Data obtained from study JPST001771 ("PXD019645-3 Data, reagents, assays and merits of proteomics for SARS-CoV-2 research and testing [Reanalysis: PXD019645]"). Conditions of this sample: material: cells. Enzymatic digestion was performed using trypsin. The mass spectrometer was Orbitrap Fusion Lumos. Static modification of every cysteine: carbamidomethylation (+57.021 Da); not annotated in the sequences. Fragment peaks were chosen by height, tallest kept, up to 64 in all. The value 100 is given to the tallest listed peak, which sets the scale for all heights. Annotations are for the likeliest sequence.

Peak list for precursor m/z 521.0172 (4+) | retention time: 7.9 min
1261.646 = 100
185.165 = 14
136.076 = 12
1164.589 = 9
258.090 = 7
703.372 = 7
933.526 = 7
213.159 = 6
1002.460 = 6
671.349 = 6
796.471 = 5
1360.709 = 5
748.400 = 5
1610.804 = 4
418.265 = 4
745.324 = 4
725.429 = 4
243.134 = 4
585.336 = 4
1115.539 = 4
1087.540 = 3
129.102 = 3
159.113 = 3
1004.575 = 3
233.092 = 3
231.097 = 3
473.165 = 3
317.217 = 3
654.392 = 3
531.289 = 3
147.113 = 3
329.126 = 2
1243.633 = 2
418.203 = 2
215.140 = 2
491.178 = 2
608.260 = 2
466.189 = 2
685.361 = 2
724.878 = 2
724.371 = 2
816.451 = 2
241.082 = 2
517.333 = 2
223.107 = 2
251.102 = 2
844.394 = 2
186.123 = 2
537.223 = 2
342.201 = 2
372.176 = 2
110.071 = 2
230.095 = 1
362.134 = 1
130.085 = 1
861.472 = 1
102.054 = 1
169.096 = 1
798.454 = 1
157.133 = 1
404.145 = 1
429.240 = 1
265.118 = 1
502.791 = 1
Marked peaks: imm(E) (102.054); imm(H) (110.071); y1-H2O (129.102); y1-NH3 (130.085); imm(Y) (136.076); y1 (147.113); y3 2+ (159.113); a2 (185.165); b2 (213.159); int. LE-CO (215.140); int. YS-CO (223.107); int. PC-CO (230.095); int. YS-H2O (233.092); int. LE (243.134); int. YS (251.102); int. PC (258.090); y3 (317.217); int. PCA (329.126); b3 (342.201); int. LEE (372.176); y4 (418.265); int. PCAH (466.189); y10 2+ (502.791); y5 (517.333); int. PCAHA (537.223); int. PCAHAA (608.260); y6 (654.392); y14 2+ (724.371); y14 2+ isotope (724.878); y7 (725.429); y8 (796.471); y9 (933.526); y10 (1004.575); y11 (1164.589); y12-H2O (1243.633); y12 (1261.646); y13 (1360.709); y15 (1610.804)
Assignment: VLEEYSVPCAHAAHVTGLK
Match probability: 99%
Chemical formula: C92H145N25O28S | Explained intensity: 77% | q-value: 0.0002 | Precursor neutral mass: 2080.040 Da | Order not shown by the fragments: V1-L2, G17-L18